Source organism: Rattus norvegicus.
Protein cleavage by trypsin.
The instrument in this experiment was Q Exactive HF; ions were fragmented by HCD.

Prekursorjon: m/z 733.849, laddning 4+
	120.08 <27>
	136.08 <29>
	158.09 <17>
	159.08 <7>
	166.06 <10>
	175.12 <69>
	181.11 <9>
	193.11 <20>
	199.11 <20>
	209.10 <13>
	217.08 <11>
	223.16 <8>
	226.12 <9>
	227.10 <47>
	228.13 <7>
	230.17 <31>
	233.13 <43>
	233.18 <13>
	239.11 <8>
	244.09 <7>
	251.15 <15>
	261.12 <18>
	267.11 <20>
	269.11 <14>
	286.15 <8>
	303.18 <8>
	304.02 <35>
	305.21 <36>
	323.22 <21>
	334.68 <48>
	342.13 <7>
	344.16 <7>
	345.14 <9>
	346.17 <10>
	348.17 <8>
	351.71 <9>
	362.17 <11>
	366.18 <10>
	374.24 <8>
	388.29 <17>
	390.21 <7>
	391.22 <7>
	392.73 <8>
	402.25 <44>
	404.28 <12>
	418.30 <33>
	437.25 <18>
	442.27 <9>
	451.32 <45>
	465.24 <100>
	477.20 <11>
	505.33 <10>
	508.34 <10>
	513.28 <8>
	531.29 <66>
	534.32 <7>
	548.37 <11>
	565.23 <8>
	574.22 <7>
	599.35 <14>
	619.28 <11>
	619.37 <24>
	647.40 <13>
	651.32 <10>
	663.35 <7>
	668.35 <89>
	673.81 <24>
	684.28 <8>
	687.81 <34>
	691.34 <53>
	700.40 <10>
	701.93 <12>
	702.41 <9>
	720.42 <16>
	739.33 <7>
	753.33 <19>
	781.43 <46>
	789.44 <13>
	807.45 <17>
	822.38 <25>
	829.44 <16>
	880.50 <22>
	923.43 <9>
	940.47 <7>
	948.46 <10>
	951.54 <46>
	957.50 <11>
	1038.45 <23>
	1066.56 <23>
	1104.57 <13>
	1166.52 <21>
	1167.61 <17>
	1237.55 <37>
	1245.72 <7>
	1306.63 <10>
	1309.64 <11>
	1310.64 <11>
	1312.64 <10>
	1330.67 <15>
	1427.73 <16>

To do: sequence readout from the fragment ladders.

The precursor sits at m/z 733.849 with charge 4+, so the neutral mass is 2931.367 Da.

The y ions, taken from the C-terminus, build up from water plus a proton (19.018):
y1 175.12: +156.10 = R
y2 303.18: +128.06 = Q
y3 402.25: +99.07 = V
y4 531.29: +129.04 = E
y5 668.35: +137.06 = H
y6 781.43: +113.08 = L/I
y7 880.50: +99.07 = V
y8 951.54: +71.04 = A
y9 1066.56: +115.02 = possibly D
y10 1167.61: +101.05 = T
y11 1330.67: +163.06 = Y
y12 1427.73: +97.06 = P
The whole peptide (MH+) lies 1504.64 above the last y ion, matching an unread stretch

With a proton (1.007) as the starting point, the b ladder from the N-terminus reads:
b1 465.24: +464.23 = C(+57.02) with the terminal +304.21
b3 691.34: +226.10 = possibly E + P
b4 822.38: +131.04 = M
b5 923.43: +101.05 = T
b6 1038.45: +115.02 = D
b7 1166.52: +128.07 = Q
b8 1237.55: +71.03 = A

From b 1237.55, y 1427.73 and the neutral mass: 268.10 = possibly H + M

Partial sequence: [+304.2071]-C[+57.0215][226.10]MTDQA[268.10]PYT[115.02]AVLHEVQR. L is written for L/I.

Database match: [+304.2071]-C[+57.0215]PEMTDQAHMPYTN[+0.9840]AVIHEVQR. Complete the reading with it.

226.10 Da is PE, whose residues add up to 226.095.
268.10 Da is HM, whose residues add up to 268.099.
115.02 Da is N[+0.9840], whose residues add up to 115.027.
Peptide mass: 2931.364 Da (calculated).

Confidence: almost certain
Matched peaks:
  136.08 imm(Y)
  158.09 y1-NH3
  175.12 y1
  181.11 int AH-CO
  199.11 int PE-CO
  209.10 int AH
  217.08 int TD
  223.16 int IH-CO
  227.10 int PE
  228.13 int VQ
  233.13 int PY-CO
  239.11 int HE-CO
  244.09 int DQ
  251.15 int IH
  261.12 int PY
  267.11 int HE
  269.11 int HM
  286.15 y2-NH3
  303.18 y2
  305.21 intact tag
  334.68 y5²⁺
  344.16 int PYT-H2O
  345.14 int TDQ
  348.17 int HEV-H2O
  362.17 int PYT
  366.18 int HEV
  391.22 y6²⁺
  402.25 y3
  437.25 a1
  465.24 b1
  477.20 int PYTN[+0.9840]
  513.28 y4-H2O
  531.29 y4
  574.22 int PEMTD
  651.32 y5-NH3
  663.35 a3
  668.35 y5
  687.81 b9²⁺
  691.34 b3
  753.33 b10²⁺
  781.43 y6
  822.38 b4
  880.50 y7
  923.43 b5
  951.54 y8
  1038.45 b6
  1066.56 y9
  1166.52 b7
  1167.61 y10
  1237.55 b8
  1330.67 y11
  1427.73 y12